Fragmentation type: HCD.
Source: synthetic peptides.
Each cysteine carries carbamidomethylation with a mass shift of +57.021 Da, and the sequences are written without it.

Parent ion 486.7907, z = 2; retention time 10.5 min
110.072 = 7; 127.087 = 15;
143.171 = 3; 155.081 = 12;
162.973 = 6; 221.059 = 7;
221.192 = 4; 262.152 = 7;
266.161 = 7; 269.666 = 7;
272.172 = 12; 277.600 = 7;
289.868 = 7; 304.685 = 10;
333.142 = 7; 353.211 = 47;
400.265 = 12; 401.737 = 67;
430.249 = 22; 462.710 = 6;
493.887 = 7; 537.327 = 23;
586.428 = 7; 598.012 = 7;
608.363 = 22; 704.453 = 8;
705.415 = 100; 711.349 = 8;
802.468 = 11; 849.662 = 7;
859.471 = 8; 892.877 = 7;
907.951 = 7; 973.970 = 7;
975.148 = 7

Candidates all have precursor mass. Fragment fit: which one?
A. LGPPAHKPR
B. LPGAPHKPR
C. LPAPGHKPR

Answer: A

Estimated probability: 99%
Fragment matches:
mz,ion
110.072,Imm-H
127.087,internal GP-CO
155.081,internal GP
266.161,internal HK
272.172,y_2+
304.685,y_5++
353.211,y_6++
400.265,y_3+
401.737,y_7++
430.249,y_8++
537.327,y_4+
608.363,y_5+
705.415,y_6+
802.468,y_7+